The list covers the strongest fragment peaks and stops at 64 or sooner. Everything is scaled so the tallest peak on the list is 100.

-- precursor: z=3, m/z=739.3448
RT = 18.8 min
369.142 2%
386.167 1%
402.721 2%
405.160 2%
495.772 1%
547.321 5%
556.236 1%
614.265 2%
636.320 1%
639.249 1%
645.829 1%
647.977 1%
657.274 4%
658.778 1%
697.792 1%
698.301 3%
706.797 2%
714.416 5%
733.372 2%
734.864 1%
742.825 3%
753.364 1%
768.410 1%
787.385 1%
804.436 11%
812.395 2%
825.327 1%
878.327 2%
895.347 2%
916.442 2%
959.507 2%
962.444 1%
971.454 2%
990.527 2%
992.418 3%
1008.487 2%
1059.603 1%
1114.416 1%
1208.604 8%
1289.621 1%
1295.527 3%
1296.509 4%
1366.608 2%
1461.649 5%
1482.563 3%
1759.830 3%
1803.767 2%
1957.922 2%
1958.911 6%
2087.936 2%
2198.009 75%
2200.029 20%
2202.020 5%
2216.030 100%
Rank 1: QEQAHDDAIW(diox)SVAWGTNKK - 90%
Theoretical neutral mass: 2215.0294 Da
Share of listed intensity explained: 51%
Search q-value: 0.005
Protein: Superkiller complex protein 8 (SKIC8, Q9GZS3)
Organism: Homo sapiens
Observed mass: 2215.013 Da
Fragment ions: 369.14 is b3-NH3, 386.17 is b3, 402.72 is y7 2+, 495.77 is y9 2+, 547.32 is y5, 657.27 is b11 2+, 697.79 is b12-H2O 2+, 698.30 is b12-NH3 2+, 706.80 is b12 2+, 804.44 is y7, 878.33 is b8-NH3, 895.35 is b8, 971.45 is y17-NH3 2+, 990.53 is y9, 1208.60 is y10, 1295.53 is b11-H2O, 1296.51 is b11-NH3, 1759.83 is y15, 1958.91 is y17, 2216.03 is precursor

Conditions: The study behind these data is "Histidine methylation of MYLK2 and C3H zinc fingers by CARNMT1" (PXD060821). The study covers Caenorhabditis elegans and Homo sapiens. The study characterises CARNMT1 as a protein histidine methyltransferase and identifies its cellular substrates. Extracts, subcellular fractions and GFP-Trap purified RNF113A-GFP from wild-type and CARNMT1 knockout HEK293-derived Flp-In T-REx cells were analysed by protein mass spectrometry to find histidine methylation present in wild type but missing in knockout cells. The peptides result from digestion with trypsin. Instrument used: timsTOF Pro.